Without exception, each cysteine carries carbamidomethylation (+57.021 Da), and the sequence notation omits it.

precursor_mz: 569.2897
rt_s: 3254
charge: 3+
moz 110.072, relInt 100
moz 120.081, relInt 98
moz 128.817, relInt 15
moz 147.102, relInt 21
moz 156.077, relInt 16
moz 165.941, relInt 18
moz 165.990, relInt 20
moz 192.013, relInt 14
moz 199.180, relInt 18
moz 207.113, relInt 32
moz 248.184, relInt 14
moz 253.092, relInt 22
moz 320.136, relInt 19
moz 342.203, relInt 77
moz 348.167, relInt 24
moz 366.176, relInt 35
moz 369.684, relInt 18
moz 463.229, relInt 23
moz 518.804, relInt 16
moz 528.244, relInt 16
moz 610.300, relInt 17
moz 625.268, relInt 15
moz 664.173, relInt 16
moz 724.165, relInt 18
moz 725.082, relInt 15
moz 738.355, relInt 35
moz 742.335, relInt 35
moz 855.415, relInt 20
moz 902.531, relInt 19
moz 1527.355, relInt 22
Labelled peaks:
110.072	immonium H
120.081	immonium F
207.113	y3++
253.092	b2+
348.167	b3-H2O+
366.176	b3+
369.684	b6++
463.229	b4+
528.244	y4+
610.300	b5+
738.355	b6+
742.335	y6+
855.415	y7+
Top candidate: HDLPFQLLVDDEHK
ID confidence: near certain, 99%
Runners-up: none found
PTMs: none
Formula: C77H116N20O24
Calculated monoisotopic mass: 1704.8471 Da
Bonds covered: 9 of 13
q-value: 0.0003
Order taken from the database: H1-D2, V9-D10, E12-K14

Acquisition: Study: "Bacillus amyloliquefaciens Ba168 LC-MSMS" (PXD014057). The sample comes from Bacillus amyloliquefaciens. Sample details: strain: Ba168 (CGMCC 6462); material: culture supernatant proteins; medium: inorganic nitrogen medium (glucose, ammonium sulfate); time: 72 h; extract: ammonium sulfate precipitate, tryptic digest. Digestion of the proteins employed trypsin. Instrument | Q Exactive.